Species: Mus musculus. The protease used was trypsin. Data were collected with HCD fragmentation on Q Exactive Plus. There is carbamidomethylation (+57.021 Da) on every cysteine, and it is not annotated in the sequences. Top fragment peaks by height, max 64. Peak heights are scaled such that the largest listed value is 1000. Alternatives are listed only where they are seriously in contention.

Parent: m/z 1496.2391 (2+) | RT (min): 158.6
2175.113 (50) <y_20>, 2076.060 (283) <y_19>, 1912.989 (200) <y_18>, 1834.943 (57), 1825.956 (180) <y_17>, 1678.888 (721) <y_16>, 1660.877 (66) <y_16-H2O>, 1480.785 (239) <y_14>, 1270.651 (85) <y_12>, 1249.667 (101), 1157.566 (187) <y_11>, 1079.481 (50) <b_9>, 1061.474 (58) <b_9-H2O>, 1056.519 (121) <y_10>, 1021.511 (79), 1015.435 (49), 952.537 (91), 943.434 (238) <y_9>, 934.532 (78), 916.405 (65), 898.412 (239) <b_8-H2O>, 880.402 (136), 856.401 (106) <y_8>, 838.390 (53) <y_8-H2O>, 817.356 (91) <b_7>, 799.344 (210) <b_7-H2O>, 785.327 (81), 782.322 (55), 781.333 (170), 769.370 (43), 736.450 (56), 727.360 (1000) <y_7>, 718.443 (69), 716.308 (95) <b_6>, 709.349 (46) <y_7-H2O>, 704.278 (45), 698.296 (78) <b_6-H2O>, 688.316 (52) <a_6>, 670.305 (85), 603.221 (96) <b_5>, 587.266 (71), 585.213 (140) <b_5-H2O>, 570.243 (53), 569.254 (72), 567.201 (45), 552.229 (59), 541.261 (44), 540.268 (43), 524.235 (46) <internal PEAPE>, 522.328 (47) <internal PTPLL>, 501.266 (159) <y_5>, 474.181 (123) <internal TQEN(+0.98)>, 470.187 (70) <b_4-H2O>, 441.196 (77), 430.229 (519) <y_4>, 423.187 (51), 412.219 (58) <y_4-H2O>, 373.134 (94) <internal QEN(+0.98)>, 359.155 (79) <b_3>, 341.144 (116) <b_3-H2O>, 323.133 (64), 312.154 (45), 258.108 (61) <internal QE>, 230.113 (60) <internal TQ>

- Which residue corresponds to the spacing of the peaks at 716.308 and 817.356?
  Taking the difference yields 101.048, in agreement with threonine (T), residue mass 101.048.

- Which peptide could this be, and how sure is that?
  ETQEN(+0.98)LTVYSFPTPLLTLSEPEAPEGK (confident)

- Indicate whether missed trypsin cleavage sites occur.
  Zero missed sites.

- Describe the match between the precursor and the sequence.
  The computed m/z is 1496.2397; the error is therefore -0.4 ppm.

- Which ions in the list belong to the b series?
  b3, b5, b6, b7 and b9.